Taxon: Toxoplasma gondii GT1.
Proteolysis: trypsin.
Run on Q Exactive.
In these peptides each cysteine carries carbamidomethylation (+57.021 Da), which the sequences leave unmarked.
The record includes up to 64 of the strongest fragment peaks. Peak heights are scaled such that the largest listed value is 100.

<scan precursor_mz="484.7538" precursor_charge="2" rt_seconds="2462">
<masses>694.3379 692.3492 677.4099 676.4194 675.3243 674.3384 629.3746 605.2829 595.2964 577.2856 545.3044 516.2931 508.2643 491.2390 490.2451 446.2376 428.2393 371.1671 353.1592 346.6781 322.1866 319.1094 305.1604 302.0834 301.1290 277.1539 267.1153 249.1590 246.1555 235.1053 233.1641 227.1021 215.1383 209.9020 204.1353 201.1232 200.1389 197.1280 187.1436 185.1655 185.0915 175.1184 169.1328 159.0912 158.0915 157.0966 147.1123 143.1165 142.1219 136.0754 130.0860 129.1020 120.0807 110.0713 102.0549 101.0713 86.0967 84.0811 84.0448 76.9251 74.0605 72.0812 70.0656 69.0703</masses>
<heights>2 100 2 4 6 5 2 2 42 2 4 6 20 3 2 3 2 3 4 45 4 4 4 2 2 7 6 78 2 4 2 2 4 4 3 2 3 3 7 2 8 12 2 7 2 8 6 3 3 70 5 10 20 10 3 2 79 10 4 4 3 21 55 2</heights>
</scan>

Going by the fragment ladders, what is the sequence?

Neutral mass 967.493 Da (precursor m/z 484.7538, 2+).

y series read C-terminus first; origin at water plus a proton (19.018):
y1 175.1184: +156.1006 = R
y2 322.1866: +147.0682 = F
y3 508.2643: +186.0777 = W
y4 595.2964: +87.0321 = S
y5 692.3492: +97.0528 = P
Remainder from the last y ion to MH+: 276.15 = a gap (could be L/I + Y, in either order)

Together the steps give {276.15}PSWFR, with each open stretch written as its mass.

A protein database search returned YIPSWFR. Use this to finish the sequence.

YI accounts for the 276.15 gap (calc. 276.147).
Total: 967.492 Da calculated, 967.493 Da from the precursor.

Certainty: 98%
Fragment assignments: immonium P (70.0656), immonium L/I (86.0967), immonium F (120.0807), immonium Y (136.0754), PS-28 internal (157.0966), y1-17 (158.0915), immonium W (159.0912), y1 (175.1184), PS internal (185.0915), a2 (249.1590), b2 (277.1539), y2-17 (305.1604), y2 (322.1866), y5^2 (346.6781), PSW-18 internal (353.1592), PSW internal (371.1671), y3-17 (491.2390), y3 (508.2643), y4-18 (577.2856), y4 (595.2964), y5-18 (674.3384), y5-17 (675.3243), y5 (692.3492)